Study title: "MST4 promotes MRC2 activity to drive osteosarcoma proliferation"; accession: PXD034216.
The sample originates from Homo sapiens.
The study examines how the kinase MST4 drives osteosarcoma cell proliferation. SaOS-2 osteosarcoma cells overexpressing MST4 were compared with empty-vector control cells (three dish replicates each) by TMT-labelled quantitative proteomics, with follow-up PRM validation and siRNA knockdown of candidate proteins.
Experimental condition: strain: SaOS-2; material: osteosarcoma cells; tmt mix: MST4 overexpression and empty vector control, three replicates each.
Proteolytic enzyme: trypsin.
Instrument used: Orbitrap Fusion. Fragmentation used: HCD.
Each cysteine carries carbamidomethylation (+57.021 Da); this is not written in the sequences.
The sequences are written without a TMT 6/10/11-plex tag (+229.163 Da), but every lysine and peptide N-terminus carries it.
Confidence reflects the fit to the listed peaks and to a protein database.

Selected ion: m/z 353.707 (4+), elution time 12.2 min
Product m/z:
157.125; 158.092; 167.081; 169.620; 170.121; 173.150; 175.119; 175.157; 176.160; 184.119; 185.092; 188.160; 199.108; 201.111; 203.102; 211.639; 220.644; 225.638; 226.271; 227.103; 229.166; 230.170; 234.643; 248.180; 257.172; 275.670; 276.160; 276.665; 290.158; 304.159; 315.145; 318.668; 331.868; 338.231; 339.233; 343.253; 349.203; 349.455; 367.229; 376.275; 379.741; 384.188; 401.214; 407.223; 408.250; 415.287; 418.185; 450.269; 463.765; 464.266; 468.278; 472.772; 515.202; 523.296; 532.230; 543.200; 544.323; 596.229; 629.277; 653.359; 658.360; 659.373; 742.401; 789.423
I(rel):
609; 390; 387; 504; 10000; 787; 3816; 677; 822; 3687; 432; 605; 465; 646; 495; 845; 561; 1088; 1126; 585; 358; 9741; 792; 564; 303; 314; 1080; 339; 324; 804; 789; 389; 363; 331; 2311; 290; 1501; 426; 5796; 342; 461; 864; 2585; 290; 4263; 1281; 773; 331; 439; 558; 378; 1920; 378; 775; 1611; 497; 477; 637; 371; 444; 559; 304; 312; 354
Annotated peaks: 175.12 is y(1)+ +R, 304.16 is y(2)+ +E, 401.21 is y(3)+ +P, 201.11 is y(3)++, 379.74 is y(4)++ +K, 408.25 is y(5)++ +G, 472.77 is y(6)++ +E, 523.30 is y(7)++ +T, 349.20 is y(7)+++, 367.23 is b(1)+ +H, 184.12 is b(1)++, 468.28 is b(2)+ +T, 234.64 is b(2)++, 158.09 is y(1)-NH3+, 384.19 is y(3)-NH3+, 463.77 is y(6)-H2O++, 450.27 is b(2)-H2O+, 225.64 is b(2)-H2O++, 290.16 is b(3)-H2O++, 318.67 is b(4)-H2O++, 339.23 is a(1)+, 349.46 is p-NH3++++, 199.11 is internal PE-CO, 227.10 is internal PE, 415.29 is internal GK, 230.17 is intact tag
Best hit: HTEGKPER, 0.99
Bond coverage: 7 of 7
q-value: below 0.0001
Source protein: PIN2/TERF1-interacting telomerase inhibitor 1 (PINX1, Q96BK5)
Location: 235-242